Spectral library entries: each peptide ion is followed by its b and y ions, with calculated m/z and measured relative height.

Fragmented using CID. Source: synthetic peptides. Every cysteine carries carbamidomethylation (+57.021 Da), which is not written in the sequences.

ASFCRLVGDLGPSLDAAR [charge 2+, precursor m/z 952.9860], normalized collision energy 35
<peaks>
306.14 <1%> <b3>
317.19 <10%> <y3>
432.22 <1%> <y4>
450.25 <1%> <y9++>
466.18 <1%> <b4>
536.28 <1%> <y11++>
545.30 <2%> <y5>
560.28 <1%> <b10++>
622.28 <5%> <b5>
632.34 <1%> <y6>
637.32 <1%> <b12++>
642.35 <1%> <y13++>
720.40 <1%> <y14++>
729.39 <5%> <y7>
735.36 <2%> <b6>
737.38 <1%> <b14++>
786.41 <11%> <y8>
800.42 <2%> <y15++>
830.41 <1%> <b16++>
834.43 <5%> <b7>
865.93 <3%> <b17++>
873.95 <3%> <y16++>
891.45 <4%> <b8>
899.49 <100%> <y9>
917.47 <6%> <y17++>
1006.48 <99%> <b9>
1014.52 <4%> <y10>
1071.54 <12%> <y11>
1119.56 <6%> <b10>
1170.61 <5%> <y12>
1176.58 <5%> <b11>
1273.64 <1%> <b12>
1283.70 <8%> <y13>
1360.67 <1%> <b13>
1439.80 <1%> <y14>
1473.75 <2%> <b14>
1588.78 <34%> <b15>
1659.82 <1%> <b16>
1730.85 <4%> <b17>
</peaks>

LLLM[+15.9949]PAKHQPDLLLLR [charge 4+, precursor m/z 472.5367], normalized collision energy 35
<peaks>
175.12 <1%> <y1>
201.15 <1%> <y3++>
227.18 <7%> <b2>
257.69 <1%> <y4++>
288.20 <1%> <y2>
307.52 <1%> <b8+++>
314.23 <1%> <y5++>
340.26 <1%> <b3>
350.20 <1%> <b9+++>
368.89 <1%> <y9+++>
382.55 <1%> <b10+++>
392.24 <1%> <b7++>
401.29 <4%> <y3>
411.59 <1%> <y10+++>
420.27 <3%> <y7++>
420.90 <3%> <b11+++>
435.27 <1%> <y11+++>
458.59 <2%> <b12+++>
467.62 <1%> <y12+++>
484.30 <1%> <y8++>
487.29 <1%> <b4>
496.29 <1%> <b13+++>
514.37 <2%> <y4>
516.63 <4%> <y13+++>
533.98 <1%> <b14+++>
554.32 <100%> <y14+++>
571.68 <1%> <b15+++>
573.33 <1%> <b10++>
584.35 <1%> <b5>
592.02 <26%> <y15+++>
616.88 <1%> <y10++>
627.46 <2%> <y5>
630.84 <1%> <b11++>
652.40 <1%> <y11++>
655.38 <1%> <b6>
687.38 <4%> <b12++>
700.92 <17%> <y12++>
742.48 <1%> <y6>
743.93 <1%> <b13++>
774.44 <1%> <y13++>
783.48 <1%> <b7>
800.47 <1%> <b14++>
839.53 <1%> <y7>
887.52 <1%> <y15++>
967.59 <1%> <y8>
1104.65 <1%> <y9>
</peaks>

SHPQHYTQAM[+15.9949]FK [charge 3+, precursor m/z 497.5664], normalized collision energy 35
<peaks>
147.11 <1%> <y1>
221.11 <1%> <y3++>
225.10 <22%> <b2>
256.63 <1%> <y4++>
294.14 <2%> <b5++>
294.18 <2%> <y2>
320.66 <1%> <y5++>
322.15 <1%> <b3>
371.18 <1%> <y6++>
375.67 <4%> <b6++>
426.19 <3%> <b7++>
441.22 <1%> <y3>
450.21 <1%> <b4>
452.72 <3%> <y7++>
490.22 <1%> <b8++>
512.25 <2%> <y4>
521.24 <3%> <y8++>
525.74 <1%> <b9++>
585.27 <1%> <y9++>
587.27 <4%> <b5>
599.26 <1%> <b10++>
633.80 <100%> <y10++>
640.31 <3%> <y5>
672.79 <1%> <b11++>
702.33 <1%> <y11++>
741.36 <6%> <y6>
750.33 <1%> <b6>
851.38 <1%> <b7>
904.42 <2%> <y7>
979.44 <1%> <b8>
1041.48 <2%> <y8>
1050.48 <1%> <b9>
1169.54 <1%> <y9>
</peaks>

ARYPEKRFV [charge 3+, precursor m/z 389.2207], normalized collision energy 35
<peaks>
118.09 <5%> <y1>
196.11 <3%> <b3++>
211.13 <41%> <y3++>
228.15 <69%> <b2>
244.63 <7%> <b4++>
265.15 <8%> <y2>
275.18 <100%> <y4++>
309.16 <15%> <b5++>
339.70 <14%> <y5++>
373.20 <9%> <b6++>
391.21 <6%> <b3>
421.26 <63%> <y3>
451.25 <31%> <b7++>
469.76 <25%> <y7++>
488.26 <3%> <b4>
524.79 <91%> <b8++>
547.81 <9%> <y8++>
549.35 <98%> <y4>
617.30 <100%> <b5>
678.39 <17%> <y5>
745.40 <1%> <b6>
775.45 <3%> <y6>
938.51 <1%> <y7>
</peaks>

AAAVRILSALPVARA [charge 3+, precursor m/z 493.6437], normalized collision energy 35
<peaks>
143.08 <1%> <b2>
159.10 <1%> <y3++>
214.12 <1%> <b3>
246.16 <1%> <y2>
257.16 <22%> <y5++>
291.69 <1%> <b6++>
313.19 <1%> <b4>
313.70 <2%> <y6++>
317.19 <2%> <y3>
348.23 <2%> <b7++>
349.22 <1%> <y7++>
391.75 <1%> <b8++>
392.74 <2%> <y8++>
416.26 <4%> <y4>
427.27 <30%> <b9++>
449.28 <5%> <y9++>
483.81 <65%> <b10++>
513.31 <100%> <y5>
532.33 <1%> <b11++>
581.87 <1%> <b12++>
582.37 <1%> <b6>
583.87 <1%> <y11++>
626.40 <2%> <y6>
633.41 <1%> <y12++>
668.92 <7%> <y13++>
695.44 <4%> <b14++>
695.46 <4%> <b7>
697.44 <1%> <y7>
704.44 <1%> <y14++>
782.49 <1%> <b8>
784.47 <4%> <y8>
853.53 <20%> <b9>
897.55 <1%> <y9>
966.61 <9%> <b10>
</peaks>

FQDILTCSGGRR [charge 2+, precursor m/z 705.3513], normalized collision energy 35
<peaks>
276.13 <7%> <b2>
331.22 <1%> <y2>
346.67 <1%> <y6++>
388.24 <1%> <y3>
391.16 <16%> <b3>
397.19 <3%> <y7++>
445.26 <2%> <y4>
453.73 <4%> <y8++>
504.25 <5%> <b4>
510.27 <100%> <y9++>
532.30 <3%> <y5>
567.79 <16%> <y10++>
617.33 <2%> <b5>
618.30 <1%> <b11++>
692.33 <3%> <y6>
718.38 <1%> <b6>
793.37 <4%> <y7>
878.41 <1%> <b7>
906.46 <3%> <y8>
965.44 <1%> <b8>
1019.54 <1%> <y9>
1022.46 <1%> <b9>
1079.48 <1%> <b10>
1134.57 <1%> <y10>
1235.58 <9%> <b11>
</peaks>

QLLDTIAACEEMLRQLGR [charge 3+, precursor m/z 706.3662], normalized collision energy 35
<peaks>
232.14 <1%> <y2>
242.15 <3%> <b2>
315.20 <2%> <y5++>
345.22 <3%> <y3>
355.23 <4%> <b3>
437.26 <4%> <y7++>
470.26 <18%> <b4>
473.28 <2%> <y4>
501.78 <4%> <y8++>
566.30 <4%> <y9++>
571.31 <3%> <b5>
629.38 <3%> <y5>
646.32 <12%> <y10++>
681.83 <43%> <y11++>
684.39 <9%> <b6>
717.35 <100%> <y12++>
742.47 <1%> <y6>
755.43 <1%> <b7>
773.90 <55%> <y13++>
824.42 <72%> <y14++>
826.47 <5%> <b8>
873.51 <5%> <y7>
881.93 <68%> <y15++>
886.94 <4%> <b15++>
938.47 <81%> <y16++>
943.48 <1%> <b16++>
971.99 <2%> <b17++>
995.02 <3%> <y17++>
1002.55 <2%> <y8>
1375.62 <1%> <b12>
</peaks>

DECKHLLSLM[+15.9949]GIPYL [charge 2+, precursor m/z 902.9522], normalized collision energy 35
<peaks>
295.17 <3%> <y2>
392.22 <48%> <y3>
405.11 <2%> <b3>
448.72 <1%> <b7++>
492.23 <1%> <b8++>
505.30 <1%> <y4>
533.20 <1%> <b4>
562.32 <1%> <y5>
622.29 <1%> <b10++>
636.85 <1%> <y11++>
650.80 <2%> <b11++>
670.26 <1%> <b5>
707.35 <9%> <b12++>
709.36 <4%> <y6>
755.87 <5%> <b13++>
780.92 <8%> <y13++>
783.35 <10%> <b6>
822.44 <4%> <y7>
837.40 <21%> <b14++>
845.44 <13%> <y14++>
896.43 <2%> <b7>
909.48 <1%> <y8>
983.46 <5%> <b8>
1022.56 <4%> <y9>
1096.55 <10%> <b9>
1135.64 <2%> <y10>
1243.58 <8%> <b10>
1272.70 <3%> <y11>
1300.60 <3%> <b11>
1400.80 <1%> <y12>
1413.69 <100%> <b12>
1510.74 <1%> <b13>
1560.83 <1%> <y13>
1673.80 <1%> <b14>
</peaks>